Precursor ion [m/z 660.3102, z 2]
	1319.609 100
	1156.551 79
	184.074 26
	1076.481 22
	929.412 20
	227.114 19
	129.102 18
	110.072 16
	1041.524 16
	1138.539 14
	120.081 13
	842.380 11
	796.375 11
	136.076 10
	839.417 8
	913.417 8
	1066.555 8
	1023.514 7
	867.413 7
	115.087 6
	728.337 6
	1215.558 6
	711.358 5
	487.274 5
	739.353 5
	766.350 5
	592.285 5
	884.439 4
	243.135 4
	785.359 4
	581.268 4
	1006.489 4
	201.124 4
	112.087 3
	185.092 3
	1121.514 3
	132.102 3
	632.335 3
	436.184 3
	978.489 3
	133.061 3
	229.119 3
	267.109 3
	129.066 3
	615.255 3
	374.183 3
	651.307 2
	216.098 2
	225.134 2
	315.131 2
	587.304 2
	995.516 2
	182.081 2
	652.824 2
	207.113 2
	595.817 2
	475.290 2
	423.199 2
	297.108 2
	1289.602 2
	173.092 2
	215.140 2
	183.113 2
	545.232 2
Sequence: SRFSGGFGARDY (99%)
PTMs: none
Elemental formula: C58H82N18O18
Theoretical neutral mass: 1318.6054 Da
Precursor error: +0.3 ppm
Matched intensity: 54%
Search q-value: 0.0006
Protein: ATP-dependent RNA helicase DDX3X (DDX3X, O00571)
Location: 591-602
Neutral mass: 1318.606 Da
Order not shown by the fragments: S1-R2
Ion assignments:
182.08 → y1
297.11 → y2
581.27 → y5
728.34 → y6
785.36 → y7
842.38 → y8
929.41 → y9
1076.48 → y10
592.29 → b6
739.35 → b7
796.38 → b8
867.41 → b9
1023.51 → b10
1138.54 → b11
436.18 → y3-NH3
1215.56 → y11-NH3
227.11 → b2-NH3
374.18 → b3-NH3
1006.49 → b10-NH3
1121.51 → b11-NH3
711.36 → a7
839.42 → a9
995.52 → a10
651.31 → p-H2O 2+
1319.61 → p
112.09 → imm. R-NH3
120.08 → imm. F
136.08 → imm. Y

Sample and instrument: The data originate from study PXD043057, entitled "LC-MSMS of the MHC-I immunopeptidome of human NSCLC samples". Sample from Homo sapiens. Sample conditions: material: lung tumor tissue; clinical group: non-small cell lung carcinoma; extract: MHC class I immunoprecipitation (W6/32), eluted peptides. No protease was used to prepare these peptides. Spectrometer: orbitrap.